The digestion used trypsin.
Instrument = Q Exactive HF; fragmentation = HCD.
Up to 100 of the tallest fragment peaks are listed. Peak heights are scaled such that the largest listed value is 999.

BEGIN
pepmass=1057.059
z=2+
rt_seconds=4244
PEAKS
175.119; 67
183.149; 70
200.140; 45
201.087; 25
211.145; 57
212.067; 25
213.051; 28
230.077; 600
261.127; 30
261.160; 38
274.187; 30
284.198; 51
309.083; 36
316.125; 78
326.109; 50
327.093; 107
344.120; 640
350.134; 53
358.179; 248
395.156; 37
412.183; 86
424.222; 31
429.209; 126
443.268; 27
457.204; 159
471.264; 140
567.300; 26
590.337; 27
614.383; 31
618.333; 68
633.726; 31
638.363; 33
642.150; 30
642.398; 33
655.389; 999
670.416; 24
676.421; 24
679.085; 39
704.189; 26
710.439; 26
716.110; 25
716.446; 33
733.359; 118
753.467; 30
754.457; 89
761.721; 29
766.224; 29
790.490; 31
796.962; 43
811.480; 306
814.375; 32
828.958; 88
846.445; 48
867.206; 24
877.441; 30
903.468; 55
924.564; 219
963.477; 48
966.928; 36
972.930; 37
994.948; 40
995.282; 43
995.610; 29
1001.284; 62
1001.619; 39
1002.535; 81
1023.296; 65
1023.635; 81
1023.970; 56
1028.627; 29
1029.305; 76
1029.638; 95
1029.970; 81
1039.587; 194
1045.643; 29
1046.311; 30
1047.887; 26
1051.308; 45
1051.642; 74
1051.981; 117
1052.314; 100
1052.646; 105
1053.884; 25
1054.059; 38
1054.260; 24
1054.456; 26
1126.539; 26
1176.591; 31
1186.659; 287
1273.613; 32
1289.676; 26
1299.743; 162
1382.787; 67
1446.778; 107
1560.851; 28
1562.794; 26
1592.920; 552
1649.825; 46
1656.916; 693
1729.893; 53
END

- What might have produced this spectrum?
  DNNIPIM[Oxidation]IFDLGVPGNIVR
Est. probability: 99%
Alternative assignments: none

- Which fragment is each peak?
  - 655.389: y_6
- 1656.916: y_15
- 344.120: b_3
- 230.077: b_2
- 1592.920: y_15-CH4SO
- 811.480: y_8
- 1186.659: y_11
- 358.179: PIM[Oxidation] internal
- 924.564: y_9
- 1039.587: y_10
- 1299.743: y_12
- 457.204: b_4
- 471.264: IPIM[Oxidation] internal
- 429.209: a_4
- 733.359: PIM[Oxidation]IFD internal
- 327.093: b_3-NH3
- 1446.778: y_13
- 754.457: y_7
- 828.958: y_15^2
- 316.125: a_3
- 183.149: IP-CO internal
- 618.333: PIM[Oxidation]IF internal
- 175.119: y_1
- 1382.787: y_13-CH4SO
- 211.145: IP internal
- 326.109: b_3-H2O
- 796.962: y_15-CH4SO^2
- 261.160: IF internal
- 638.363: y_6-NH3
- 814.375: b_7
- 261.127: IM[Oxidation] internal
- 274.187: y_2
- 213.051: b_2-NH3
- 212.067: b_2-H2O

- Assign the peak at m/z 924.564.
  Identity of m/z 924.564: y_9 - the last 9 residues (LGVPGNIVR), charge 1+.

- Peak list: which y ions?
  y1, y2, y6, y7, y8, y9, y10, y11, y12, y13 and y15.

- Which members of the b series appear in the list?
  b2, b3, b4 and b7.